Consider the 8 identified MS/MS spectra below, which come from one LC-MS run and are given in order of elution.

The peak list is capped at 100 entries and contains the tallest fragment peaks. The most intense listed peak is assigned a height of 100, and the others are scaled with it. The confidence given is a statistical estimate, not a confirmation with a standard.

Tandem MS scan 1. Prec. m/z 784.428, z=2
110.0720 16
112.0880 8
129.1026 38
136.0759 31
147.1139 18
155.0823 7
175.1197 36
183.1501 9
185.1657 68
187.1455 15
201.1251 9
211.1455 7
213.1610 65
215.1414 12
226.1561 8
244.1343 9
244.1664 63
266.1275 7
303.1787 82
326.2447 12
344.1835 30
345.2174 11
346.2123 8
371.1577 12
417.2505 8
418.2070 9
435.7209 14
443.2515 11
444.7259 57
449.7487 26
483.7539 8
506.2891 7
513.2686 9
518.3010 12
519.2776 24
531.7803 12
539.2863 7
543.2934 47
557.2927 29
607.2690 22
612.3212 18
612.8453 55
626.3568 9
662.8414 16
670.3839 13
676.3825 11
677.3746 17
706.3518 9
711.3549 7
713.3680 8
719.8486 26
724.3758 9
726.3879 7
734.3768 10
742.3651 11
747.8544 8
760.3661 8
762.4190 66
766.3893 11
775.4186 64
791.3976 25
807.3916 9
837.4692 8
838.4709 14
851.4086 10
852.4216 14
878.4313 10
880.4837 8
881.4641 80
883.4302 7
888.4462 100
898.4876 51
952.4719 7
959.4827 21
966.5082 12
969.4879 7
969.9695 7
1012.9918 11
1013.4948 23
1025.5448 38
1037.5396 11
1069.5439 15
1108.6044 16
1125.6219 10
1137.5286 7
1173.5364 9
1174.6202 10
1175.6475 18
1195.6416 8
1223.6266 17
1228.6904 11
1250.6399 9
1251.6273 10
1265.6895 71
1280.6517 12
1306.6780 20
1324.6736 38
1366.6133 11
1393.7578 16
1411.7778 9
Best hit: TLEVNIPAGVRDGAR
Reliability: 90%
Explained intensity: 34%
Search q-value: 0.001
Measured neutral mass: 1566.841 Da
Order taken from the database: T1-L2, P7-A8, G9-R11, G13-A14
Ion assignments:
* 112.0880 = immonium R-NH3
* 175.1197 = y1
* 187.1455 = a2
* 215.1414 = b2
* 303.1787 = y3
* 344.1835 = b3
* 418.2070 = y4
* 443.2515 = b4
* 449.7487 = y9^2
* 506.2891 = y10^2
* 539.2863 = b5-H2O
* 557.2927 = b5
* 612.8453 = y12^2
* 670.3839 = b6
* 677.3746 = y13^2
* 713.3680 = y7-NH3
* 775.4186 = prec-H2O^2
* 838.4709 = b8
* 880.4837 = y9-H2O
* 881.4641 = y9-NH3
* 898.4876 = y9
* 1108.6044 = y11-NH3
* 1125.6219 = y11
* 1265.6895 = b12
* 1393.7578 = b14
Looks chimeric with: TDRTHLIEAWTPK, charge 2, m/z 784.42; its peaks: y1 147.1139, y2 244.1664, y3 345.2174, b6 724.3758, b8 966.5082, b9 1037.5396, b10 1223.6266, b11 1324.6736

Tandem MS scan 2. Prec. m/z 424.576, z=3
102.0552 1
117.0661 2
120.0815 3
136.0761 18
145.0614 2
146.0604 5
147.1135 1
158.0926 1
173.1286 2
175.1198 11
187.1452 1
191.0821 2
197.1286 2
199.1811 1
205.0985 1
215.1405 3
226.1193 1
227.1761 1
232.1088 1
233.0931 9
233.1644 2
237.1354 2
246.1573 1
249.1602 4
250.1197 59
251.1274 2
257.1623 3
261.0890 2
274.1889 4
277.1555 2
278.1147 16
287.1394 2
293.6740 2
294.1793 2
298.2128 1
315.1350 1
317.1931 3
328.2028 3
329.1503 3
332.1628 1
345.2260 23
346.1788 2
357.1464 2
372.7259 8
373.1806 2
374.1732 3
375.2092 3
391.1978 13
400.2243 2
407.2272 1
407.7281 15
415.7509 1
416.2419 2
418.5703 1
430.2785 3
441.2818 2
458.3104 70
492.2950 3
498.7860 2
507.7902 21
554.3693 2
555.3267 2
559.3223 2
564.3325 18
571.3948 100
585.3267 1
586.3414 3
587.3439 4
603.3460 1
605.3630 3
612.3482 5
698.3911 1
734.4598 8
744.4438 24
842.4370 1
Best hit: GSLGRLEELAAR
Reliability: 90%
Explained intensity: 13%
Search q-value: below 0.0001
Measured neutral mass: 1270.706 Da
Order taken from the database: G1-S2, G4-E7
Ion assignments:
* 102.0552 = immonium E
* 117.0661 = a2
* 145.0614 = b2
* 158.0926 = y1-NH3
* 175.1198 = y1
* 246.1573 = y2
* 317.1931 = y3
* 418.5703 = prec-H2O^3
* 430.2785 = y4
* 498.7860 = y9-H2O^2
* 507.7902 = y9^2
* 555.3267 = y10-H2O^2
* 559.3223 = y5
* 564.3325 = y10^2
* 842.4370 = b8
Looks chimeric with: NYLLAVR, charge 2, m/z 424.76; its peaks: y2 274.1889, b2 278.1147, y3 345.2260, b3 391.1978, y4 458.3104, y5 571.3948, y6 734.4598

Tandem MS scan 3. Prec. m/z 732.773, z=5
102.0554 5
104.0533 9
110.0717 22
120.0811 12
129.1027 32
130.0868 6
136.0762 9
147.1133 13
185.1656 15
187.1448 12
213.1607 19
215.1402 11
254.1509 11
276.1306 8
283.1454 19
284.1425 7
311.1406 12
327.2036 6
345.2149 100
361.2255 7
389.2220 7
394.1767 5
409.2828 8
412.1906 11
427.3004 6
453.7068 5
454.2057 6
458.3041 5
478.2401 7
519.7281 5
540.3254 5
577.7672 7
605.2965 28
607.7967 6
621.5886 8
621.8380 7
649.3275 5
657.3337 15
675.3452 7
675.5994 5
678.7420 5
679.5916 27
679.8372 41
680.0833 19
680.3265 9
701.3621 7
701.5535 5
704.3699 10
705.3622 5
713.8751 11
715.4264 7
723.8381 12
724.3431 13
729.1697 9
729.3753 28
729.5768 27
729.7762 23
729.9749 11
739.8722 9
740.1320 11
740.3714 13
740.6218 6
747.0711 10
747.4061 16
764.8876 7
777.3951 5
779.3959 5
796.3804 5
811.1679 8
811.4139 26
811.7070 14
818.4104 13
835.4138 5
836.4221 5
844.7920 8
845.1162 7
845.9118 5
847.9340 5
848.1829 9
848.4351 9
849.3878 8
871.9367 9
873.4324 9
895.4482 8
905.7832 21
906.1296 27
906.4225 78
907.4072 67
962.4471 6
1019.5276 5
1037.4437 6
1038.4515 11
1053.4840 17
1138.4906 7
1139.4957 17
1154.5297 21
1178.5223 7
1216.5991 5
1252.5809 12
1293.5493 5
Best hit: GTLFHNYETDDKGIVVKANMIVASTHNVPTMEK
Reliability: 99%
Explained intensity: 30%
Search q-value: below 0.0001
Measured neutral mass: 3658.829 Da
Order taken from the database: G1-E8, T9-D10, G13-I14, A23-T25, P29-E32
Ion assignments:
* 102.0554 = immonium E
* 104.0533 = immonium M
* 110.0717 = immonium H
* 120.0811 = immonium F
* 129.1027 = y1-H2O
* 130.0868 = y1-NH3
* 136.0762 = immonium Y
* 147.1133 = y1
* 254.1509 = b3-H2O
* 478.2401 = y8^2
* 605.2965 = y5
* 607.7967 = y11^2
* 657.3337 = y12^2
* 704.3699 = y6
* 705.3622 = y13-NH3^2
* 713.8751 = y13^2
* 729.1697 = prec-H2O^5
* 729.3753 = prec-NH3^5
* 729.5768 = prec-NH3^5 iso1
* 729.7762 = prec-NH3^5 iso2
* 729.9749 = prec-NH3^5 iso3
* 747.0711 = y21^3
* 747.4061 = y21^3 iso1
* 779.3959 = y14^2
* 796.3804 = b14^2
* 818.4104 = y7
* 836.4221 = y15^2
* 845.9118 = b15^2
* 871.9367 = y16^2
* 895.4482 = b16^2
* 962.4471 = b8
* 1178.5223 = b10
* 1293.5493 = b11

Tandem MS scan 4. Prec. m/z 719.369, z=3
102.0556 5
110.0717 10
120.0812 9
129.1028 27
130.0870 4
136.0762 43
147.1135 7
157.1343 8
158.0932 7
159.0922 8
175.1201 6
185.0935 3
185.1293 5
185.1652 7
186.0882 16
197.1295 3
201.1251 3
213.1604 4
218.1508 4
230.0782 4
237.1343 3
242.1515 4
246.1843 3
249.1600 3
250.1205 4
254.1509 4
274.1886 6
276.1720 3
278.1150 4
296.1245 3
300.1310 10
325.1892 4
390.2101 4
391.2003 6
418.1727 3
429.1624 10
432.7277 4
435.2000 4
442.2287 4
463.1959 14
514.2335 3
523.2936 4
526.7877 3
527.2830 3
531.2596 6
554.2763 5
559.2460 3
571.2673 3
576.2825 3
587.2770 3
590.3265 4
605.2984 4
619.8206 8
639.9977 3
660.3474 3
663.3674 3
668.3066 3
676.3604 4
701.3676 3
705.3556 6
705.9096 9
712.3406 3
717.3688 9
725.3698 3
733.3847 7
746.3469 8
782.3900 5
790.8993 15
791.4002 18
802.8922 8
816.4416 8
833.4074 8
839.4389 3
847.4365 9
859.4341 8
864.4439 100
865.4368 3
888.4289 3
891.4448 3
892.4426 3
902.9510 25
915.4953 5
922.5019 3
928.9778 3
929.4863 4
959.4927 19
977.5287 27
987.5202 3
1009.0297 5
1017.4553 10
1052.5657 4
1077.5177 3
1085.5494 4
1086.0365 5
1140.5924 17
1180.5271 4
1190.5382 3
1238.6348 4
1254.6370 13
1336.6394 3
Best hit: ALSAPINIWNDQQDSLSQR
Reliability: 90%
Explained intensity: 9%
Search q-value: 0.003
Measured neutral mass: 2155.085 Da
Order taken from the database: A1-L2, S3-W9, N10-Q12, S15-L16, S17-Q18
Ion assignments:
* 157.1343 = a2
* 158.0932 = y1-NH3
* 159.0922 = immonium W
* 175.1201 = y1
* 185.1293 = b2
* 254.1509 = b3-H2O
* 325.1892 = b4-H2O
* 390.2101 = y3
* 590.3265 = y5
* 705.3556 = y6
* 833.4074 = y7
* 1190.5382 = y10
Looks chimeric with: NANYLPNVFMTR, charge 2, m/z 720.36; its peaks: b2 186.0882, b3 300.1310, b4 463.1959, y4 554.2763, b5 576.2825, y7 864.4439, y8 977.5287, y9 1140.5924, y10 1254.6370

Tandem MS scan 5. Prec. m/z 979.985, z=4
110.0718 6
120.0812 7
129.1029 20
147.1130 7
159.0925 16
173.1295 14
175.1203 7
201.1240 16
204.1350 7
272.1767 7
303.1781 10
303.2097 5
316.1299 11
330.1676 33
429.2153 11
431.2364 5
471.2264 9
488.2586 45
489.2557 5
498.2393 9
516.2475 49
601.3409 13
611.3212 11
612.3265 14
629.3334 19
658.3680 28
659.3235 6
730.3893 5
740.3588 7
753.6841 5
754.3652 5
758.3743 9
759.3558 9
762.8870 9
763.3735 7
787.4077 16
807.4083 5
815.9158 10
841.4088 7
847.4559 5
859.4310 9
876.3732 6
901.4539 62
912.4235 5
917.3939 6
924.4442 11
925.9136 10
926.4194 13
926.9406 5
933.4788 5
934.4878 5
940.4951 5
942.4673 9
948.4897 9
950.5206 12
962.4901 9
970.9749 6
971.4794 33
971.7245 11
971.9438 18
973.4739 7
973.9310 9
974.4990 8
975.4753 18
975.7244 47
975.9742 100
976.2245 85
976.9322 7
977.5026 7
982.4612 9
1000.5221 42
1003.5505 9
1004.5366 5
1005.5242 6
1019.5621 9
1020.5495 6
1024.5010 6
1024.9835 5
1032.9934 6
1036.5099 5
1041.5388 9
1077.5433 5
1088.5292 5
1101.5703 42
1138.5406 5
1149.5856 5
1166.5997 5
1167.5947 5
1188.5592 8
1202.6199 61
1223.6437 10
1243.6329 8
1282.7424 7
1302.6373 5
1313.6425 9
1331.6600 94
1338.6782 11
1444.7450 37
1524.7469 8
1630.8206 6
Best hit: QSNKDDEFTERGDASAVLTQTVWDGFATSSRVDVGK
Reliability: 90%
Explained intensity: 32%
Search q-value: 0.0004
Measured neutral mass: 3915.911 Da
Order taken from the database: Q1-A16, Q20-V22, A27-T28, S29-V34
Ion assignments:
* 120.0812 = immonium F
* 129.1029 = y1-H2O
* 147.1130 = y1
* 159.0925 = immonium W
* 204.1350 = y2
* 612.3265 = y12^2
* 754.3652 = y14-NH3^2
* 762.8870 = y14^2
* 847.4559 = y8
* 876.3732 = b16^2
* 917.3939 = b17-NH3^2
* 925.9136 = b17^2
* 926.4194 = b17^2 iso1
* 973.9310 = b18-NH3^2
* 975.4753 = prec-H2O^4
* 975.7244 = prec-NH3^4
* 975.9742 = prec-NH3^4 iso1
* 976.2245 = prec-NH3^4 iso2
* 977.5026 = y18^2
* 982.4612 = b18^2
* 1019.5621 = y10
* 1032.9934 = b19^2
* 1138.5406 = b21-H2O^2
* 1149.5856 = y11-NH3
* 1166.5997 = y11
* 1167.5947 = y11 iso1
* 1188.5592 = b22-NH3^2
* 1223.6437 = y12
* 1338.6782 = y13
* 1524.7469 = y14
Looks chimeric with: SIEWIETTVNEGIGQGAR, charge 2, m/z 980.50; its peaks: y1 175.1203, b2 201.1240, y3 303.1781, b3 330.1676, y4 431.2364, y5 488.2586, b4 516.2475, y6 601.3409, b5 629.3334, y7 658.3680, b6 758.3743, y8 787.4077, y9 901.4539, y10 1000.5221, y11 1101.5703, y12 1202.6199, y13 1331.6600, y14 1444.7450, y15 1630.8206

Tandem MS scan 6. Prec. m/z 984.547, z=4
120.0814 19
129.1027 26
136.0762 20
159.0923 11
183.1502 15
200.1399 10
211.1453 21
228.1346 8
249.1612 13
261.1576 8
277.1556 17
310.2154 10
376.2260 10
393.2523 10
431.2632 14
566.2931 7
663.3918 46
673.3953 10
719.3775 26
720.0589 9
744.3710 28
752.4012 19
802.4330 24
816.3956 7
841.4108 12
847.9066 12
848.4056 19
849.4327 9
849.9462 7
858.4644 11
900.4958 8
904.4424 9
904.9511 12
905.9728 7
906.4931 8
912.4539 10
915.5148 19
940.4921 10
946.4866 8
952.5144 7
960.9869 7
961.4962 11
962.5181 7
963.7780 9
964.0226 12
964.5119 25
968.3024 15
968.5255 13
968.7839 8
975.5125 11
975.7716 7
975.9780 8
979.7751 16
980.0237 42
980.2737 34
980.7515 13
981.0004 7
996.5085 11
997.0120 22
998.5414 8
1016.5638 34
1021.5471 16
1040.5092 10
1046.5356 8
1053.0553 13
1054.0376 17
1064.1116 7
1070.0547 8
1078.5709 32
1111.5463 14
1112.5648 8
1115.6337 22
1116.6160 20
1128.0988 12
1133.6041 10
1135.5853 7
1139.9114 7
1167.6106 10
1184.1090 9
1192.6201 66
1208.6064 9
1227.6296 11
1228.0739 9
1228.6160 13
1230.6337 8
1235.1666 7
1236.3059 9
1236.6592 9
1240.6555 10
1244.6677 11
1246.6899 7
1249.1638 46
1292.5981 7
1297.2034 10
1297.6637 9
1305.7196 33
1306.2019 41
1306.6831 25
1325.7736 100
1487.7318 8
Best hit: IYVIVDRQEGAKENLAQNNVELIPLVTIEELGLNK
Reliability: 99%
Explained intensity: 51%
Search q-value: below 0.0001
Measured neutral mass: 3934.159 Da
Order taken from the database: I1-Y2, I4-E9, G10-A11, K12-A16, P24-L25, E30-L31, G32-L33, N34-K35
Ion assignments:
* 129.1027 = y1-H2O
* 136.0762 = immonium Y
* 183.1502 = int. IP-CO
* 200.1399 = int. AK
* 211.1453 = int. IP
* 228.1346 = int. NL
* 249.1612 = a2
* 261.1576 = y2
* 277.1556 = b2
* 310.2154 = int. PLV
* 376.2260 = b3
* 431.2632 = y4
* 663.3918 = y12^2
* 673.3953 = y6
* 719.3775 = b19^3
* 752.4012 = b20^3
* 802.4330 = y7
* 900.4958 = b16^2
* 915.5148 = y8
* 964.5119 = b17^2
* 1016.5638 = y9
* 1021.5471 = b18^2
* 1070.0547 = b19-NH3^2
* 1078.5709 = b19^2
* 1115.6337 = y10
* 1116.6160 = b9
* 1128.0988 = b20^2
* 1184.1090 = b21-NH3^2
* 1192.6201 = b21^2
* 1227.6296 = b11-NH3
* 1240.6555 = b22-NH3^2
* 1244.6677 = b11
* 1249.1638 = b22^2
* 1297.2034 = b23-NH3^2
* 1305.7196 = b23^2
* 1325.7736 = y12

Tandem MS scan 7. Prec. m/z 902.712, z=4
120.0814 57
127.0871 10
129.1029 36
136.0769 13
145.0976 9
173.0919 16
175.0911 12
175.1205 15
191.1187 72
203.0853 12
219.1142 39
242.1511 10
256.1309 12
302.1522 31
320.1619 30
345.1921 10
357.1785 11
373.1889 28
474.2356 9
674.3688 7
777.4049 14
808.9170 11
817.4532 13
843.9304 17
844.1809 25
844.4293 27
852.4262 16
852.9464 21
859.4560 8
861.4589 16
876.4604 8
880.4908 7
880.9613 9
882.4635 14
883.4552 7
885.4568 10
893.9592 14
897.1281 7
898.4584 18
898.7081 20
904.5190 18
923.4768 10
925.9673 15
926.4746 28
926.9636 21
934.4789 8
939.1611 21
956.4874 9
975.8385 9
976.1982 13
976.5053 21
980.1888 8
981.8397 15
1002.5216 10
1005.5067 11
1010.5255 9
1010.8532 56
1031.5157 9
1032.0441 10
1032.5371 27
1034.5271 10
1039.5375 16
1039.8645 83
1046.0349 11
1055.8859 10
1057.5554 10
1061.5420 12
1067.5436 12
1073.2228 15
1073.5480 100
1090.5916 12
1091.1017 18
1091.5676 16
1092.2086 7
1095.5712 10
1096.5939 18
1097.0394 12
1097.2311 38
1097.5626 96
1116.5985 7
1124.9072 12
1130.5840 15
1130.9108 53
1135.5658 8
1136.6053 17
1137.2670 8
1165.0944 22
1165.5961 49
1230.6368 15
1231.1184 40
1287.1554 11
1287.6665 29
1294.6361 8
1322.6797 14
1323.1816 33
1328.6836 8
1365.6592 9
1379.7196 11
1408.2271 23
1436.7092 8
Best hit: AFTATSSQGLALMHEVLFSAAGMRVPVVMMNANR
Reliability: 98%
Explained intensity: 37%
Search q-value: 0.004
Measured neutral mass: 3606.819 Da
Order taken from the database: A1-F2, S7-L10, L12-M13, H14-E15, V16-L17, G22-R24, P26-N33
Ion assignments:
* 120.0814 = immonium F
* 175.1205 = y1
* 191.1187 = a2
* 219.1142 = b2
* 242.1511 = int. GLA
* 302.1522 = b3-H2O
* 320.1619 = b3
* 373.1889 = b4-H2O
* 808.9170 = y15^2
* 843.9304 = y16-NH3^2
* 844.4293 = y16-NH3^2 iso1
* 852.4262 = y16^2
* 898.4584 = prec-NH3^4
* 898.7081 = prec-NH3^4 iso1
* 925.9673 = y17^2
* 926.4746 = y17^2 iso1
* 1010.5255 = y28^3
* 1031.5157 = y9
* 1032.0441 = y19^2
* 1039.5375 = y29^3
* 1067.5436 = b21^2
* 1073.2228 = y30^3
* 1130.5840 = y10
* 1165.0944 = y21^2
* 1165.5961 = y21^2 iso1
* 1231.1184 = b24-NH3^2
* 1287.1554 = y23^2
* 1287.6665 = y23^2 iso1
* 1322.6797 = y24^2
* 1323.1816 = y24^2 iso1
* 1328.6836 = b26-H2O^2

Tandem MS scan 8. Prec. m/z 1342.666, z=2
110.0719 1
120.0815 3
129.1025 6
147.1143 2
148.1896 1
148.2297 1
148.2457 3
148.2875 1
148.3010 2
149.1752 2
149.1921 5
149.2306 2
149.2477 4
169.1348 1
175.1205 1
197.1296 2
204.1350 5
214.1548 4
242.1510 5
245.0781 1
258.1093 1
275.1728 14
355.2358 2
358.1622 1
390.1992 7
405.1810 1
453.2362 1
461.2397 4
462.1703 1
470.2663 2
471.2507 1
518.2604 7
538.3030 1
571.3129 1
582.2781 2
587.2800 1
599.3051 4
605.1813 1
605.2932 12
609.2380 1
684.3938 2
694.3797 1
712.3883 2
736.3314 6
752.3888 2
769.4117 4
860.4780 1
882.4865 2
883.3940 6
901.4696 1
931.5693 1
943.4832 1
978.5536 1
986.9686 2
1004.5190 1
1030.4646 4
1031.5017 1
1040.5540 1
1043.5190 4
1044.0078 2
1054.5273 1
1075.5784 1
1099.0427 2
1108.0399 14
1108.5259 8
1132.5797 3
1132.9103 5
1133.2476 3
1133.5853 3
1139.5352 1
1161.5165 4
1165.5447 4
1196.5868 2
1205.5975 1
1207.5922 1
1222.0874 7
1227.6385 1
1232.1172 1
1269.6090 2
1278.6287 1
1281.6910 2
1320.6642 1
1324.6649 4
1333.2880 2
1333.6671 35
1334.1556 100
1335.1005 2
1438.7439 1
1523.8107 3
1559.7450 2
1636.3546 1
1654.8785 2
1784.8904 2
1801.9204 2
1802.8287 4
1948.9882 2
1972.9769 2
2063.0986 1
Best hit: QILDELGIGGERLEMFFMSGADAGK
Reliability: 99%
Explained intensity: 79%
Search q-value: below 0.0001
Measured neutral mass: 2683.317 Da
Order taken from the database: G9-E11, L13-E14
Ion assignments:
* 120.0815 = immonium F
* 129.1025 = y1-H2O
* 147.1143 = y1
* 204.1350 = y2
* 214.1548 = a2
* 242.1510 = b2
* 245.0781 = int. DE
* 258.1093 = int. ADA
* 275.1728 = y3
* 355.2358 = b3
* 358.1622 = int. LDE
* 390.1992 = y4
* 453.2362 = b4-NH3
* 461.2397 = y5
* 470.2663 = b4
* 471.2507 = int. ILDE
* 518.2604 = y6
* 571.3129 = a5
* 582.2781 = b5-NH3
* 587.2800 = y7-H2O
* 599.3051 = b5
* 605.2932 = y7
* 684.3938 = a6
* 694.3797 = b6-H2O
* 712.3883 = b6
* 736.3314 = y8
* 752.3888 = b7-NH3
* 769.4117 = b7
* 882.4865 = b8
* 883.3940 = y9
* 901.4696 = b16^2
* 986.9686 = y19^2
* 1030.4646 = y10
* 1031.5017 = b18-H2O^2
* 1043.5190 = y20^2
* 1099.0427 = y21-H2O^2
* 1108.0399 = y21^2
* 1139.5352 = b21-NH3^2
* 1161.5165 = y11
* 1165.5447 = y22^2
* 1196.5868 = b22-H2O^2
* 1205.5975 = b22^2
* 1222.0874 = y23^2
* 1269.6090 = b24^2
* 1278.6287 = y24^2
* 1281.6910 = b12
* 1333.6671 = prec-H2O^2
* 1334.1556 = prec-NH3^2
* 1523.8107 = b14
* 1559.7450 = y14
* 1654.8785 = b15
* 1784.8904 = b16-NH3
* 1801.9204 = b16
* 1802.8287 = y17
* 1948.9882 = b17

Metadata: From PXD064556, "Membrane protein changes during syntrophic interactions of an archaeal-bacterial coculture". The study covers Nitratidesulfovibrio vulgaris str. Hildenborough and Methanococcus maripaludis S2. The study examines how membrane proteins change when the methanogenic archaeon Methanococcus maripaludis grows in syntrophic coculture with the bacterium Desulfovibrio vulgaris. Monocultures of each partner and cocultures were grown anaerobically in CCMA medium to stationary phase, in 5 biological replicates each, and analysed by label-free proteomics. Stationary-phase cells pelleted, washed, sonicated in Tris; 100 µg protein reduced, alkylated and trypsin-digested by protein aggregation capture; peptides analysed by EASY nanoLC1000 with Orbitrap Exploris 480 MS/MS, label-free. Experimental condition: material: whole cells; medium: CCMA medium, anaerobic, 37 °C; time: stationary phase. Protein digestion was performed with trypsin. The mass spectrometer used was Orbitrap Exploris 480, with HCD as the fragmentation method.